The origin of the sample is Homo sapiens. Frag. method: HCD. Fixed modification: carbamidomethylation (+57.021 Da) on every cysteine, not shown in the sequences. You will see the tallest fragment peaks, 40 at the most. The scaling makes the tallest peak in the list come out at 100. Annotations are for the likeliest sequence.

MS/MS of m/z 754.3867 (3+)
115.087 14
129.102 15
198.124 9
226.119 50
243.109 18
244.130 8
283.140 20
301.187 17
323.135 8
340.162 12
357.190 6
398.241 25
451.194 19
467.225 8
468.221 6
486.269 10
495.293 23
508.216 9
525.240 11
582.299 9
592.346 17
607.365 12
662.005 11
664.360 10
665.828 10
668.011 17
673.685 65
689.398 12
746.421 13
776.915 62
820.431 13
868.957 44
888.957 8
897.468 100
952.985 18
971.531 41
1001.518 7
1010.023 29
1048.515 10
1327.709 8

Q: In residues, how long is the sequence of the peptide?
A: 24 amino acid residues.

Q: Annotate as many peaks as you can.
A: y3 at 301.19; y4 at 398.24; y5 at 495.29; y6 at 592.35; y7 at 689.40; y8 at 746.42; y10 at 971.53; y10^2+ at 486.27; y14 at 1327.71; y14^2+ at 664.36; y16^2+ at 776.92; y17^2+ at 820.43; y18^2+ at 868.96; y19^2+ at 897.47; y21^2+ at 1010.02; y21^3+ at 673.69; b3 at 243.11; b4 at 340.16; b5 at 468.22; b6 at 525.24; y1-18 at 129.10; y19-17^2+ at 888.96; y20-17^2+ at 952.99; y21-17^2+ at 1001.52; b4-17 at 323.14; b5-17 at 451.19; b6-17 at 508.22; int. PQ-28 at 198.12; int. PQ at 226.12; int. PQG at 283.14; int. GGNK at 357.19; int. PQGPS at 467.23; int. PQGGNK at 582.30

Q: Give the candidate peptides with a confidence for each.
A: AGNPQGPSPQGGNKPQGPPPPPGK [0.99]